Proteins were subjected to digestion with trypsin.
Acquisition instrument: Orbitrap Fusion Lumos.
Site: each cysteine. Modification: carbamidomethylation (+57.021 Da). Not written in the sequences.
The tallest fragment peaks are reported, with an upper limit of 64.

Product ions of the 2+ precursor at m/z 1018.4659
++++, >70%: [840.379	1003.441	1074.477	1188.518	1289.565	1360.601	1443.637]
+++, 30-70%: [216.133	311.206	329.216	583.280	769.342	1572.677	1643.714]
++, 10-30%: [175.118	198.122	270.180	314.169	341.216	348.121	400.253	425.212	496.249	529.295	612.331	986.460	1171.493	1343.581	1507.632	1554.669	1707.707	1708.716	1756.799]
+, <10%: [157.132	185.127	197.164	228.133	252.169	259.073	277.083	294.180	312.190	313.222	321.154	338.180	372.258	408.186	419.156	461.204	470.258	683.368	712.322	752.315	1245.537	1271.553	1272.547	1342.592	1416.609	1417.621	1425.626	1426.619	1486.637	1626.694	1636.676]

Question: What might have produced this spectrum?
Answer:
1. SKLAEM(+15.99)ATNAYAGESASYR: very high

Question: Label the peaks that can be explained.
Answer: 175.118 y(1) | 338.180 y(2) | 425.212 y(3) | 496.249 y(4) | 583.280 y(5) | 712.322 y(6) | 769.342 y(7) | 840.379 y(8) | 1003.441 y(9) | 1074.477 y(10) | 1188.518 y(11) | 1289.565 y(12) | 1360.601 y(13) | 1507.632 y(14) | 1636.676 y(15) | 1707.707 y(16) | 216.133 b(2) | 329.216 b(3) | 400.253 b(4) | 529.295 b(5) | 321.154 y(2)-NH3 | 408.186 y(3)-NH3 | 752.315 y(7)-NH3 | 1171.493 y(11)-NH3 | 1271.553 y(12)-H2O | 1272.547 y(12)-NH3 | 1342.592 y(13)-H2O | 1343.581 y(13)-NH3 | 1443.637 y(14)-CH4SO | 1572.677 y(15)-CH4SO | 1643.714 y(16)-CH4SO | 1756.799 y(17)-CH4SO | 198.122 b(2)-H2O | 311.206 b(3)-H2O | 312.190 b(3)-NH3 | 612.331 b(6)-CH4SO | 683.368 b(7)-CH4SO | 372.258 a(4) | 157.132 LA-CO internal | 185.127 LA internal | 259.073 EM(+15.99)-H2O internal | 277.083 EM(+15.99) internal | 313.222 KLA internal | 314.169 LAE internal | 348.121 AEM(+15.99) internal | 419.156 AEM(+15.99)A internal | 461.204 LAEM(+15.99) internal | 1708.716 y(16) 13C

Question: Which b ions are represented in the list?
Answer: b2, b3, b4 and b5.

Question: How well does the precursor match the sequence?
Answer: The calculated m/z equals 1018.4731; accordingly, the error equals -7.1 ppm.